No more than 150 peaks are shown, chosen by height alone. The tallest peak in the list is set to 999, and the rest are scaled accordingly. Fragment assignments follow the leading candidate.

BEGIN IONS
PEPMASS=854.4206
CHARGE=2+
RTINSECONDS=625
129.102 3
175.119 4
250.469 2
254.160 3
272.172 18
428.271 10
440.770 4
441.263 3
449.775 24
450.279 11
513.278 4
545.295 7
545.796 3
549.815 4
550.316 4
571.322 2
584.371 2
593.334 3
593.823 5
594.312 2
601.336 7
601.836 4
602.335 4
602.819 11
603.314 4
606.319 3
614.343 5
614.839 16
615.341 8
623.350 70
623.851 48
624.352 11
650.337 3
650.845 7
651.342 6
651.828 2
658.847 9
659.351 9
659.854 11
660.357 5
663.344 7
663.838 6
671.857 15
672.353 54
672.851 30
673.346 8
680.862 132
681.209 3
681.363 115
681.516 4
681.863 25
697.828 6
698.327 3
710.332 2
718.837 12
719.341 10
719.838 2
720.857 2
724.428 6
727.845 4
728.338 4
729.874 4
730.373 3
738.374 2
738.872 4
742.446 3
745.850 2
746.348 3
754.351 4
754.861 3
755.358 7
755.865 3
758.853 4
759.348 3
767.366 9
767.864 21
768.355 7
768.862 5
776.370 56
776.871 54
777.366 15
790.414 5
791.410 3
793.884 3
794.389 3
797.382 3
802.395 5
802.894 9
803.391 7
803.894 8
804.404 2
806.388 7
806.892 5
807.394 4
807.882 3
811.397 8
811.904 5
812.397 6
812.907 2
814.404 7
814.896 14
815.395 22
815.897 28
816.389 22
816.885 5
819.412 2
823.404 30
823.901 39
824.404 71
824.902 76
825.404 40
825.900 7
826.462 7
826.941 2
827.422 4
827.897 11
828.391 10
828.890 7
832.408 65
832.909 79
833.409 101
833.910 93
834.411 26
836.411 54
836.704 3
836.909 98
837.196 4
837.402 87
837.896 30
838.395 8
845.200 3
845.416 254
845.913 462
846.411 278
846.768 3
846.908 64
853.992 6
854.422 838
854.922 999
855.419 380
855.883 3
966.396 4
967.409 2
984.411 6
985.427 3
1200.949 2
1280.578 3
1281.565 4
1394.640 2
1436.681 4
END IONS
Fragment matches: {"175.119": "y1", "272.172": "y2", "428.271": "y3", "584.371": "y4", "742.446": "y6", "449.775": "y7 2+", "549.815": "y9 2+", "623.350": "y10 2+", "680.862": "y11 2+", "738.374": "y12 2+", "966.396": "b8", "1280.578": "b11", "1436.681": "b12", "718.837": "b12 2+", "767.366": "b13 2+", "254.160": "y2-H2O", "724.428": "y6-H2O", "440.770": "y7-H2O 2+", "441.263": "y7-NH3 2+", "614.343": "y10-H2O 2+", "614.839": "y10-NH3 2+", "671.857": "y11-H2O 2+", "672.353": "y11-NH3 2+", "710.332": "b12-NH3 2+", "758.853": "b13-NH3 2+", "845.416": "precursor-H2O 2+", "845.913": "precursor-NH3 2+", "854.422": "precursor 2+", "450.279": "y7 2+ iso1", "550.316": "y9 2+ iso1", "615.341": "y10-NH3 2+ iso1", "623.851": "y10 2+ iso1", "624.352": "y10 2+ iso2", "672.851": "y11-NH3 2+ iso1", "673.346": "y11-NH3 2+ iso2", "681.363": "y11 2+ iso1", "681.863": "y11 2+ iso2", "719.341": "b12 2+ iso1", "719.838": "b12 2+ iso2", "738.872": "y12 2+ iso1", "759.348": "b13-NH3 2+ iso1", "846.411": "precursor-NH3 2+ iso1", "846.908": "precursor-NH3 2+ iso2", "854.922": "precursor 2+ iso1", "855.419": "precursor 2+ iso2"}
Best candidate: MTDDFAERTGRRPR
Posterior probability: 90%
Lower-ranked matches: nothing close
Mods: none | Elemental formula: C69H114N26O23S | Monoisotopic mass: 1706.8271 Da | Precursor mass error: -0.3 ppm | Explained intensity: 72% | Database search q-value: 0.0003 | Neutral mass: 1706.827 Da

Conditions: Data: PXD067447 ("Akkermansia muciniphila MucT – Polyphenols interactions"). Organism: Akkermansia muciniphila ATCC BAA-835. The protein sample was treated with trypsin for digestion. Note that the data were acquired on Orbitrap Exploris 480 with HCD fragmentation.